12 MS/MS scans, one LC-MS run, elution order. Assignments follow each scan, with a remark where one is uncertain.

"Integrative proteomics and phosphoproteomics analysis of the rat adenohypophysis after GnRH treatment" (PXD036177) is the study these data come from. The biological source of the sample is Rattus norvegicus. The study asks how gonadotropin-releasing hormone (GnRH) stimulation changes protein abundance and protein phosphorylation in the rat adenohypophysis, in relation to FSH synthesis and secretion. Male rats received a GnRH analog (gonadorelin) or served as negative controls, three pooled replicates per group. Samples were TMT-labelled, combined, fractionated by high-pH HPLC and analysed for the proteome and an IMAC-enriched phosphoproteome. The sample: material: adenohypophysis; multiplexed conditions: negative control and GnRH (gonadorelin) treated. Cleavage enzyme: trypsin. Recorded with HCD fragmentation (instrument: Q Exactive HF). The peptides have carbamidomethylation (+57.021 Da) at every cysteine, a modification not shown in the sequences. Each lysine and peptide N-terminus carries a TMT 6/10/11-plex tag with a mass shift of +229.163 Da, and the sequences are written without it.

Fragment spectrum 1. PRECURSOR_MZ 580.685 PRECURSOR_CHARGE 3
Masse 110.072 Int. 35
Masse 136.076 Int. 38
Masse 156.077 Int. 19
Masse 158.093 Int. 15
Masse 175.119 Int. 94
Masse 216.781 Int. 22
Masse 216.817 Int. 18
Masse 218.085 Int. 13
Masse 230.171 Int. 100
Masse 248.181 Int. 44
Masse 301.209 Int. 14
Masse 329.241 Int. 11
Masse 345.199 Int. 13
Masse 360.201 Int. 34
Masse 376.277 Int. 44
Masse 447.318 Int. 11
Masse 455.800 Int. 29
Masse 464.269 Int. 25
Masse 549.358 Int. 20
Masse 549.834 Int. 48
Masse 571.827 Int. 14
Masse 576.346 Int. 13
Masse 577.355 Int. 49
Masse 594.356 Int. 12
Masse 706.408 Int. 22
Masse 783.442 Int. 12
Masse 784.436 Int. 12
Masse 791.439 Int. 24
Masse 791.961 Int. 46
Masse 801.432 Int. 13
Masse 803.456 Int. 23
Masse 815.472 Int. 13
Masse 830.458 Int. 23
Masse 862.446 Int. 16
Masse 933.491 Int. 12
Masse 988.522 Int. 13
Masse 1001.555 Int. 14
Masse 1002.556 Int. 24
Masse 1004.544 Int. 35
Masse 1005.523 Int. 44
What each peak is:
| m/z | ion |
|---|---|
| 175.119 | y1+ |
| 830.458 | y8+ |
| 594.356 | y9++ |
| 706.408 | y11++ |
| 329.241 | b1+ |
| 455.800 | b4++ |
| 576.346 | b7++ |
| 158.093 | y1-NH3+ |
| 110.072 | H immonium |
| 230.171 | tag ion |
Match: VSHKPSGLVMAR
P(correct): 90%
Bond coverage: 5 of 11; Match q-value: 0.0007; Order not shown by the fragments: S2-H3, P5-G7, L8-A11

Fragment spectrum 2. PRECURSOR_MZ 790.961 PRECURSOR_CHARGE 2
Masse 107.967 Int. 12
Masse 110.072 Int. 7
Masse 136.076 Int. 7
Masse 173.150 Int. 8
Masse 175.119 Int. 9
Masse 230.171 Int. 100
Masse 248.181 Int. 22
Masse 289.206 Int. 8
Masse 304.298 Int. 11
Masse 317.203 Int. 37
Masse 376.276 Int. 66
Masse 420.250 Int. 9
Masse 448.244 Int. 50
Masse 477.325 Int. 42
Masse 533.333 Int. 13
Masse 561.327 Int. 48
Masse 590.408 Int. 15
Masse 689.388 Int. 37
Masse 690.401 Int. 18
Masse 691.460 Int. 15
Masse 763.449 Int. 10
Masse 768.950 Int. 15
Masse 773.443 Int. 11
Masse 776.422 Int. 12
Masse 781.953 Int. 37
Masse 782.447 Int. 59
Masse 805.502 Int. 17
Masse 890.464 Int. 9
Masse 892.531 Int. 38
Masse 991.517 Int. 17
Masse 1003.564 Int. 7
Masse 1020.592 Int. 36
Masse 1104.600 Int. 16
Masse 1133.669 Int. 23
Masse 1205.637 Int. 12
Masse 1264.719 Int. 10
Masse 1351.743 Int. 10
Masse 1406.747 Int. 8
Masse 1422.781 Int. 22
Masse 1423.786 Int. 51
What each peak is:
| m/z | ion |
|---|---|
| 376.276 | y1+ |
| 477.325 | y2+ |
| 590.408 | y3+ |
| 691.460 | y4+ |
| 805.502 | y5+ |
| 892.531 | y6+ |
| 1020.592 | y7+ |
| 1133.669 | y8+ |
| 1264.719 | y9+ |
| 317.203 | b1+ |
| 448.244 | b2+ |
| 561.327 | b3+ |
| 689.388 | b4+ |
| 776.422 | b5+ |
| 890.464 | b6+ |
| 991.517 | b7+ |
| 1104.600 | b8+ |
| 1205.637 | b9+ |
| 1003.564 | y7-NH3+ |
| 289.206 | a1+ |
| 420.250 | a2+ |
| 533.333 | a3+ |
| 781.953 | precursor-H2O++ |
| 782.447 | precursor-NH3++ |
| 230.171 | tag ion |
Match: SMIQSNTLTK
P(correct): 99%
Bond coverage: 9 of 9; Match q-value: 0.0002; Order not shown by the fragments: none

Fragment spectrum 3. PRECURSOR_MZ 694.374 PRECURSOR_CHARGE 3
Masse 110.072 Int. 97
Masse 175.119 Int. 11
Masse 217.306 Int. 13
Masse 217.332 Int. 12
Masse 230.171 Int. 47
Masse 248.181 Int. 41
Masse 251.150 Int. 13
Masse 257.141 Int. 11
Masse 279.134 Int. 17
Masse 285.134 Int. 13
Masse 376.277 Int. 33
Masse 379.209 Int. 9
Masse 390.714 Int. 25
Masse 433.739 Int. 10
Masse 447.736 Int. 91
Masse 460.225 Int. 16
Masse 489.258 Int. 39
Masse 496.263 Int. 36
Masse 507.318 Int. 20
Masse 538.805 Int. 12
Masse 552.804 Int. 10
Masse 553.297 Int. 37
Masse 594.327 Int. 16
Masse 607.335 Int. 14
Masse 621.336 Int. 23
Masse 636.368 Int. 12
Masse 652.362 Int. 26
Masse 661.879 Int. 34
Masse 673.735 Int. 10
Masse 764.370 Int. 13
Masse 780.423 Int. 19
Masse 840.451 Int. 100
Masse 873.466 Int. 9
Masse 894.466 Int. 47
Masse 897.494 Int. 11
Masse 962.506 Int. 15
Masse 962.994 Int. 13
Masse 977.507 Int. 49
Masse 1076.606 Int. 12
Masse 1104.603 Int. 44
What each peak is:
| m/z | ion |
|---|---|
| 376.277 | y1+ |
| 507.318 | y2+ |
| 840.451 | y5+ |
| 977.507 | y6+ |
| 489.258 | y6++ |
| 594.327 | y8++ |
| 553.297 | b3+ |
| 652.362 | b4+ |
| 780.423 | b5+ |
| 390.714 | b5++ |
| 894.466 | b6+ |
| 447.736 | b6++ |
| 496.263 | b7++ |
| 1104.603 | b8+ |
| 552.804 | b8++ |
| 621.336 | b9++ |
| 1076.606 | a8+ |
| 251.150 | int(LH) |
| 257.141 | int(HF-CO) |
| 285.134 | int(HF) |
| 110.072 | H immonium |
| 230.171 | tag ion |
Match: AHDVQNPLHFGEMK
P(correct): 99%
Bond coverage: 9 of 13; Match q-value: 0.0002; Order not shown by the fragments: A1-D3, F10-E12

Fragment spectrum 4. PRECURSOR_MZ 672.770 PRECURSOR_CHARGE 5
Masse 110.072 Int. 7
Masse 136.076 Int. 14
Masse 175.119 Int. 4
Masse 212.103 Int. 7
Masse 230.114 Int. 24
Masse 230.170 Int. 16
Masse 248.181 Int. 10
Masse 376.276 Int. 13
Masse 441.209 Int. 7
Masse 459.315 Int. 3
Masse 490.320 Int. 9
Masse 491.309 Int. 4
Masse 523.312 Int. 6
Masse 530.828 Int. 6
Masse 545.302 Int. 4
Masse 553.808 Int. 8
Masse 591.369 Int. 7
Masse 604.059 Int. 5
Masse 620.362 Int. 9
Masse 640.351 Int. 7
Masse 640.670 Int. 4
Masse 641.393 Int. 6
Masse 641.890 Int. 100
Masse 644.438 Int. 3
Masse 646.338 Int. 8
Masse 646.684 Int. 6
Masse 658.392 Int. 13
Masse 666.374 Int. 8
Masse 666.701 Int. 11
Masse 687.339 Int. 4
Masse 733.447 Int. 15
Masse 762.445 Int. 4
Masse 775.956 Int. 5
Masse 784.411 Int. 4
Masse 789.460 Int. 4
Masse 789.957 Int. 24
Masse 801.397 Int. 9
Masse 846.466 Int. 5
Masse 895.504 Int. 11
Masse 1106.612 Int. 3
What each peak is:
| m/z | ion |
|---|---|
| 376.276 | y1+ |
| 490.320 | y2+ |
| 591.369 | y3+ |
| 1106.612 | y8+ |
| 553.808 | y8++ |
| 801.397 | b5+ |
| 136.076 | Y immonium |
| 230.170 | tag ion |
Match: EVNDNLNQTVEKPNVTPPASYTNK
P(correct): 90%
Bond coverage: 5 of 23; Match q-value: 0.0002; Order not shown by the fragments: E1-N5, L6-T16, P17-Y21

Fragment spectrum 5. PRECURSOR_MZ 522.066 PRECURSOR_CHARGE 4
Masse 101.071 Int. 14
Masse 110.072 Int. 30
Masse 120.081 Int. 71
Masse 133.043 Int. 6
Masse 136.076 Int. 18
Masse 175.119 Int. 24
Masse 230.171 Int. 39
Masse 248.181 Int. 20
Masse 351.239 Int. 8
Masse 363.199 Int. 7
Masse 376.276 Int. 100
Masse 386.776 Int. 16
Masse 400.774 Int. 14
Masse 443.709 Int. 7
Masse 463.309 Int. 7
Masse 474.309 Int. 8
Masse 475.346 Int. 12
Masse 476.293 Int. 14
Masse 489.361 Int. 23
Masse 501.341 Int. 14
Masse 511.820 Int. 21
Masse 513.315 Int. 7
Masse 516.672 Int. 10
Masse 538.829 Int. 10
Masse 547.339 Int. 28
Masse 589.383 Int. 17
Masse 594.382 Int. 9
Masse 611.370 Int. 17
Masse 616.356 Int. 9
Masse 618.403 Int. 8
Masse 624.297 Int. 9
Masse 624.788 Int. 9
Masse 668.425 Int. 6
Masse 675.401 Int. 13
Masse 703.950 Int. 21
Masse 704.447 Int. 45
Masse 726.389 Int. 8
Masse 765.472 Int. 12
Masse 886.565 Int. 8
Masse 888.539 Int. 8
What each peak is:
| m/z | ion |
|---|---|
| 376.276 | y1+ |
| 475.346 | y2+ |
| 589.383 | y3+ |
| 511.820 | b8++ |
| 547.339 | b9++ |
| 611.370 | b10++ |
| 675.401 | b11++ |
| 538.829 | b9-NH3++ |
| 101.071 | Q immonium |
| 120.081 | F immonium |
| 230.171 | tag ion |
Match: ARPGVLQAAQQFNVK
P(correct): 99%
Bond coverage: 7 of 14; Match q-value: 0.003; Order not shown by the fragments: A1-A8

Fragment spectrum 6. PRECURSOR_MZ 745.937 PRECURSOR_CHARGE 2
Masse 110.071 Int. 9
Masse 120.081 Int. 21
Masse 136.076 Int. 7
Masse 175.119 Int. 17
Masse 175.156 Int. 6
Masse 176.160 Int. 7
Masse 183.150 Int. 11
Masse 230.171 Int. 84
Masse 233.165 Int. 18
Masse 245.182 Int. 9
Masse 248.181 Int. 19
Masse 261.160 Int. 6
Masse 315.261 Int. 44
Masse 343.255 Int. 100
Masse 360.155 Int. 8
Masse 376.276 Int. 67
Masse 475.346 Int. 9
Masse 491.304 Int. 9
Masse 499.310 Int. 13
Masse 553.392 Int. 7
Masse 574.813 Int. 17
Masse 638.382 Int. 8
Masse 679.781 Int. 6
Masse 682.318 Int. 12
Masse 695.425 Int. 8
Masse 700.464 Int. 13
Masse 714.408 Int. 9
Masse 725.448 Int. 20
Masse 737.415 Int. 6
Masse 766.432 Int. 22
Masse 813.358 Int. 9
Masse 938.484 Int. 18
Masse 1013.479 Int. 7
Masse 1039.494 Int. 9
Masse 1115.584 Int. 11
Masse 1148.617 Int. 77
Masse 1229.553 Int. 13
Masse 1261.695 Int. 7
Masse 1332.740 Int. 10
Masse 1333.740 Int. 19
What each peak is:
| m/z | ion |
|---|---|
| 376.276 | y1+ |
| 491.304 | y2+ |
| 766.432 | y4+ |
| 938.484 | y6+ |
| 1148.617 | y8+ |
| 574.813 | y8++ |
| 343.255 | b1+ |
| 553.392 | b3+ |
| 725.448 | b5+ |
| 315.261 | a1+ |
| 120.081 | F immonium |
| 230.171 | tag ion |
Match: LPIGDQFDK
P(correct): 99%
Bond coverage: 5 of 8; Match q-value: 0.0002; Order not shown by the fragments: P2-I3, G4-D5, Q6-F7

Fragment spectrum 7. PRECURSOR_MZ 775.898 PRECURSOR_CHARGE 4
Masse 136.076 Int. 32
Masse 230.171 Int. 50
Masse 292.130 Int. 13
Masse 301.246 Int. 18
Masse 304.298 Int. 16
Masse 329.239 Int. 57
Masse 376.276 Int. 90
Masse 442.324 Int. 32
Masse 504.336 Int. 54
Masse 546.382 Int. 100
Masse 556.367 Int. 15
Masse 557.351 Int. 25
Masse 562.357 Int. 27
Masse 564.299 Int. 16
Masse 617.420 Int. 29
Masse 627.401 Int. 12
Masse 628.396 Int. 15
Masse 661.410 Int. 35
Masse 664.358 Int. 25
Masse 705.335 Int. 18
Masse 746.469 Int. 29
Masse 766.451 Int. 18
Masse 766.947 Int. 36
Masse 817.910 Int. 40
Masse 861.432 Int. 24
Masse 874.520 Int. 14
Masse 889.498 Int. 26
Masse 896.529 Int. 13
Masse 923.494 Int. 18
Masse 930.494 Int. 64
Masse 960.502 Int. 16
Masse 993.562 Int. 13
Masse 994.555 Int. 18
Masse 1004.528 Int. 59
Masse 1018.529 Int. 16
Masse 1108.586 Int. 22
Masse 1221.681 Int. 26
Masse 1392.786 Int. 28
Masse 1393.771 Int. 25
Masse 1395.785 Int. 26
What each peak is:
| m/z | ion |
|---|---|
| 376.276 | y1+ |
| 504.336 | y2+ |
| 617.420 | y3+ |
| 746.469 | y4+ |
| 874.520 | y5+ |
| 930.494 | b8+ |
| 817.910 | b14++ |
| 705.335 | int(PHNQLD) |
| 136.076 | Y immonium |
| 230.171 | tag ion |
Match: AGMAAIADPHNQLDPNSMYQELQK
P(correct): 90%
Bond coverage: 7 of 23; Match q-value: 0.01; Order not shown by the fragments: A1-D8, P9-D14, P15-Y19
Likely co-fragmented peptide: VINAFDDGLK/2 at m/z 775.46, with b2+ 442.324, y3+ 546.382, b3+ 556.367, b4+ 627.401, y4+ 661.410, b6+ 889.498, b7+ 1004.528, y8+ 1108.586

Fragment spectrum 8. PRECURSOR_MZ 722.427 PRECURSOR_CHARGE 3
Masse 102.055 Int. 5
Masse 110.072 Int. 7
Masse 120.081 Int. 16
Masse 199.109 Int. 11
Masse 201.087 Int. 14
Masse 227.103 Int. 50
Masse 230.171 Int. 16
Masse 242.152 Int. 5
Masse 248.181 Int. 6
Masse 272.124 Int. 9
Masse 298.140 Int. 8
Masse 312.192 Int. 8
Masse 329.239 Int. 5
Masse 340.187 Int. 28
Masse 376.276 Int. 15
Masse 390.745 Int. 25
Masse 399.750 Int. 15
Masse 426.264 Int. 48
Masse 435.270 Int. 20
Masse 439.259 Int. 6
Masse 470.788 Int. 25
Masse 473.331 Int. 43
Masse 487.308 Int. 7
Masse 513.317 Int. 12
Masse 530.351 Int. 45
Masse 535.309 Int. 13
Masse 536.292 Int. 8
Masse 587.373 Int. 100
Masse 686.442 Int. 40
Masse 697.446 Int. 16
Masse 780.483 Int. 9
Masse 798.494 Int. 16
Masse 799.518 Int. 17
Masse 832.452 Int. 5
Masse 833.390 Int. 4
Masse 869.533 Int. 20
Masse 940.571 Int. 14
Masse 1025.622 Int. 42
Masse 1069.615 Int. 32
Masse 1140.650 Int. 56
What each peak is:
| m/z | ion |
|---|---|
| 376.276 | y1+ |
| 473.331 | y2+ |
| 530.351 | y3+ |
| 587.373 | y4+ |
| 686.442 | y5+ |
| 799.518 | y6+ |
| 1025.622 | y8+ |
| 513.317 | y8++ |
| 329.239 | b1+ |
| 487.308 | b3+ |
| 697.446 | b5+ |
| 798.494 | b6+ |
| 869.533 | b7+ |
| 940.571 | b8+ |
| 1069.615 | b9+ |
| 1140.650 | b10+ |
| 780.483 | b6-H2O+ |
| 199.109 | int(PE-CO) |
| 201.087 | int(AE) |
| 227.103 | int(PE) |
| 272.124 | int(AAE) |
| 298.140 | int(EAP) |
| 312.192 | int(PLT) |
| 340.187 | int(PEI) |
| 439.259 | int(PEIV) |
| 102.055 | E immonium |
| 230.171 | tag ion |
Match: VTGPLTAAEAPEIVGGPK
P(correct): 99%
Bond coverage: 14 of 17; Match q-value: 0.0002; Order not shown by the fragments: T2-G3, P4-L5, P11-E12

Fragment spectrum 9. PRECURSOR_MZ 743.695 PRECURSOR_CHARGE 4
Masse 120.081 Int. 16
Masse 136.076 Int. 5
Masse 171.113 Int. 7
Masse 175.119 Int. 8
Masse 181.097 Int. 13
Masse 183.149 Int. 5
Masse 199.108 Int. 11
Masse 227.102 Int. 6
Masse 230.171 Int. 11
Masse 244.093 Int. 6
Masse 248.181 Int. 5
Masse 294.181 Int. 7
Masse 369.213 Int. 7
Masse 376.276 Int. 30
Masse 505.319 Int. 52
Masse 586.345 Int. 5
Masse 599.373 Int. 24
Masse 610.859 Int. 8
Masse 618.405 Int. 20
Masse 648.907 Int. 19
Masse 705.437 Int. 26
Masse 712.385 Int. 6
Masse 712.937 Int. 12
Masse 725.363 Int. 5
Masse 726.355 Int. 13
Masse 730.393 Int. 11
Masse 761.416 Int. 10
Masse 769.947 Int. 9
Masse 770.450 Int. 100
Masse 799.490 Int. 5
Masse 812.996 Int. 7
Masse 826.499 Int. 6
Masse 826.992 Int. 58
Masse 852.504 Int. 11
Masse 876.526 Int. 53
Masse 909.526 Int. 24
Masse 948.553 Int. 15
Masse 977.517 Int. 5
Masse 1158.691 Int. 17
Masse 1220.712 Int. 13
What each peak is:
| m/z | ion |
|---|---|
| 376.276 | y1+ |
| 505.319 | y2+ |
| 618.405 | y3+ |
| 705.437 | y4+ |
| 852.504 | y5+ |
| 909.526 | y6+ |
| 1220.712 | y9+ |
| 610.859 | y9++ |
| 599.373 | b7++ |
| 648.907 | b8++ |
| 712.937 | b9++ |
| 770.450 | b10++ |
| 826.992 | b11++ |
| 876.526 | b12++ |
| 171.113 | int(IG) |
| 181.097 | int(PT-H2O) |
| 199.108 | int(PT) |
| 244.093 | int(QD) |
| 369.213 | int(PTIG) |
| 120.081 | F immonium |
| 230.171 | tag ion |
Match: LKPSNAQVQDIVPTIGFSIEK
P(correct): 99%
Bond coverage: 12 of 20; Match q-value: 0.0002; Order not shown by the fragments: L1-Q7, P13-I15
Likely co-fragmented peptide: GEAVGSITQPLPSSYLIIR/3 at m/z 744.10, with y1+ 175.119, b4+ 586.345, b6+ 730.393, y8+ 948.553, y10+ 1158.691

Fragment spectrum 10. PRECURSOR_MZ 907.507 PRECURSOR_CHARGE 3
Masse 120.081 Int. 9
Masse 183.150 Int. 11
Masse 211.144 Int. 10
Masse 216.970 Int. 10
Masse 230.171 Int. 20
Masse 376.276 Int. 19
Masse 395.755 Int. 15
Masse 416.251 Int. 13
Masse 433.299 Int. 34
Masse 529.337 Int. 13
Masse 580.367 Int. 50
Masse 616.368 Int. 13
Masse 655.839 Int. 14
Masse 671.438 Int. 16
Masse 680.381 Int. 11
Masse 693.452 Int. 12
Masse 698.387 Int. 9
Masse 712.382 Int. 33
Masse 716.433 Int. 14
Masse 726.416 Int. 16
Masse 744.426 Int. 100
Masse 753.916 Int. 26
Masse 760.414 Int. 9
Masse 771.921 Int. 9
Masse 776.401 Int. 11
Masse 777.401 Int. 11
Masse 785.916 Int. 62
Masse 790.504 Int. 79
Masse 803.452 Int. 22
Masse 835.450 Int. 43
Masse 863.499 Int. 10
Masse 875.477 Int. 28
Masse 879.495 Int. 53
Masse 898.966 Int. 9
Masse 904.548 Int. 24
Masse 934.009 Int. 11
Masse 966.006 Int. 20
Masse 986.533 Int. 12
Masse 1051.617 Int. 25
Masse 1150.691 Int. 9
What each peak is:
| m/z | ion |
|---|---|
| 376.276 | y1+ |
| 433.299 | y2+ |
| 580.367 | y3+ |
| 693.452 | y4+ |
| 790.504 | y5+ |
| 395.755 | y5++ |
| 904.548 | y6+ |
| 1051.617 | y7+ |
| 1150.691 | y8+ |
| 416.251 | b3++ |
| 655.839 | b8++ |
| 712.382 | b9++ |
| 785.916 | b10++ |
| 835.450 | b11++ |
| 966.006 | b13++ |
| 777.401 | b10-NH3++ |
| 183.150 | int(PI-CO) |
| 211.144 | int(PI) |
| 120.081 | F immonium |
| 230.171 | tag ion |
Match: DKETGM(ox)SSLFVFNPIFGK
P(correct): 99%
Bond coverage: 11 of 17; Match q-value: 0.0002; Order not shown by the fragments: D1-E3, T4-S8

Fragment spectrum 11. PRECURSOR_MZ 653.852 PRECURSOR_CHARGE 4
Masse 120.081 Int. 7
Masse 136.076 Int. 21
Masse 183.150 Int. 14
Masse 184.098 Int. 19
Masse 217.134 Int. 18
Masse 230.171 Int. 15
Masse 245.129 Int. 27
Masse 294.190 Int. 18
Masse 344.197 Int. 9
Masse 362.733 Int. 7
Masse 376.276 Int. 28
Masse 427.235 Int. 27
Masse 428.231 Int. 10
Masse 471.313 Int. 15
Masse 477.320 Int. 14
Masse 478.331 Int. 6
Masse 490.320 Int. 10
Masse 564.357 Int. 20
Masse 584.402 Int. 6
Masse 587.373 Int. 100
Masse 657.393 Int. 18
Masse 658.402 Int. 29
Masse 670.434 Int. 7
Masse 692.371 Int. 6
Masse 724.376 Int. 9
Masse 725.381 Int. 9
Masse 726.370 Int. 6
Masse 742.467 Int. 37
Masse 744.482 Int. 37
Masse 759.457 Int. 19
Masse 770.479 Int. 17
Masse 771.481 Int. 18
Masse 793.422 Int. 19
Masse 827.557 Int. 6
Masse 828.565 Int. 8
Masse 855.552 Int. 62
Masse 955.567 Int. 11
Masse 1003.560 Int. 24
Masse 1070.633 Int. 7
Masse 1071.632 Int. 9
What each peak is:
| m/z | ion |
|---|---|
| 230.171 | tag ion |
Match: NSGMPSGAAAIAVLPVTLDTPMNR
P(correct): 60%
Likely co-fragmented peptide: GALWILGEYCSTK/3 at m/z 652.70, with y1+ 376.276, b3+ 471.313, y2+ 477.320, y3+ 564.357, b4+ 657.393, b5+ 770.479

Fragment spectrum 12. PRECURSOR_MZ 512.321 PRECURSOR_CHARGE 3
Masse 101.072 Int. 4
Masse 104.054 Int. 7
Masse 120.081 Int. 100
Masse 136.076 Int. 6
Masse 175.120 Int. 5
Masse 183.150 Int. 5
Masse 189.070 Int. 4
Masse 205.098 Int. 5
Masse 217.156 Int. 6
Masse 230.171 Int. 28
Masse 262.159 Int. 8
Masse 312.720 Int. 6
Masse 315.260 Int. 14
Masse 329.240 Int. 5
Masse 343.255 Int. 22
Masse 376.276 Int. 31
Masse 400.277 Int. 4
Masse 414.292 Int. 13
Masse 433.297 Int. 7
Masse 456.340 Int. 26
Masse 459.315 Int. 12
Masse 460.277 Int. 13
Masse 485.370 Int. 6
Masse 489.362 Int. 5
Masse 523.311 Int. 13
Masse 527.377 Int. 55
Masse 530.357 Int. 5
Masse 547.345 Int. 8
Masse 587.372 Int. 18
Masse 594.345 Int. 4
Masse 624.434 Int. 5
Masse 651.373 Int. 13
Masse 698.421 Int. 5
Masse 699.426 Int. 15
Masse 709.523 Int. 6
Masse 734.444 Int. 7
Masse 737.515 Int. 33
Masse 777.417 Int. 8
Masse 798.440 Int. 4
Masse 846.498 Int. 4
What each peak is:
| m/z | ion |
|---|---|
| 376.276 | y1+ |
| 523.311 | y2+ |
| 262.159 | y2++ |
| 594.345 | y3+ |
| 651.373 | y4+ |
| 798.440 | y5+ |
| 343.255 | b1+ |
| 414.292 | b2+ |
| 527.377 | b3+ |
| 624.434 | b4+ |
| 737.515 | b5+ |
| 459.315 | y2-CH4SO+ |
| 587.372 | y4-CH4SO+ |
| 734.444 | y5-CH4SO+ |
| 315.260 | a1+ |
| 709.523 | a5+ |
| 205.098 | int(FG) |
| 104.054 | M immonium |
| 120.081 | F immonium |
| 230.171 | tag ion |
Match: LALPLFGAM(ox)K
P(correct): 99%
Bond coverage: 9 of 9; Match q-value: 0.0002; Order not shown by the fragments: none